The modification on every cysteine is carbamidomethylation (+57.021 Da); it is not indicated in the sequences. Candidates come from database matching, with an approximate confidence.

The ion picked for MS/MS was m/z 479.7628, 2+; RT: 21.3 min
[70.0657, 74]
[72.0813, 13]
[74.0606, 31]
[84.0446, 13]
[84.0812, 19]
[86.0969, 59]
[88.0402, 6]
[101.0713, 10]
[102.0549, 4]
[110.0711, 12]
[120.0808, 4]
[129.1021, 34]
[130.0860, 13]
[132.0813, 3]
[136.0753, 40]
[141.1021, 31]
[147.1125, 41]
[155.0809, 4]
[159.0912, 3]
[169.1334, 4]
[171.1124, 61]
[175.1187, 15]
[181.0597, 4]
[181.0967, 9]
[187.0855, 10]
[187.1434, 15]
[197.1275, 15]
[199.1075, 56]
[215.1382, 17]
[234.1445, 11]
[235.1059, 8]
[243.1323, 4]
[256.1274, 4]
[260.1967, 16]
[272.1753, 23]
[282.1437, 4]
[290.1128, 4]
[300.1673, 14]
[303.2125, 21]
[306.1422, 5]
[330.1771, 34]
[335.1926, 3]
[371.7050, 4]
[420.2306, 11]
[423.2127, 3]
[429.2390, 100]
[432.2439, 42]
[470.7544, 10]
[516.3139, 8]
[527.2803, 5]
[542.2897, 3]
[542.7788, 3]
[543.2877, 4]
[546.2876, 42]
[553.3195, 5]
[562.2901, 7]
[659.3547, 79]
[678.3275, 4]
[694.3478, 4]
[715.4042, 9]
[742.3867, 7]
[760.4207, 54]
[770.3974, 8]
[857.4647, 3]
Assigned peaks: P immonium = 70.0657; a1 = 74.0606; K-NH3 immonium = 84.0812; L/I immonium = 86.0969; y1-H2O = 129.1021; y1-NH3 = 130.0860; y1 = 147.1125; a2 = 171.1124; b2-H2O = 181.0967; TI-CO internal = 187.1434; TI-H2O internal = 197.1275; b2 = 199.1075; TI internal = 215.1382; y2 = 234.1445; b3-H2O = 282.1437; y3 = 335.1926; y7-H2O++ = 371.7050; y8-H2O++ = 420.2306; y8++ = 429.2390; y4 = 432.2439; precursor-H2O++ = 470.7544; b5 = 527.2803; y5 = 546.2876; y7 = 760.4207; y8 = 857.4647
Match: TPTINPTSK
Confidence: confident
Competing matches: none found
Modified residues: none; Molecular formula: C41H71N11O15; Mass error: -2.2 ppm; Backbone bonds with an ion: 7 of 8; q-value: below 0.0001; Stretches of unproven order: T3-I4

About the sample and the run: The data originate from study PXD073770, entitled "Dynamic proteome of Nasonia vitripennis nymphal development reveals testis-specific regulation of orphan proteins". The sample material stems from Nasonia vitripennis. Peptides were produced with trypsin as the protease. Instrument = Q Exactive HF.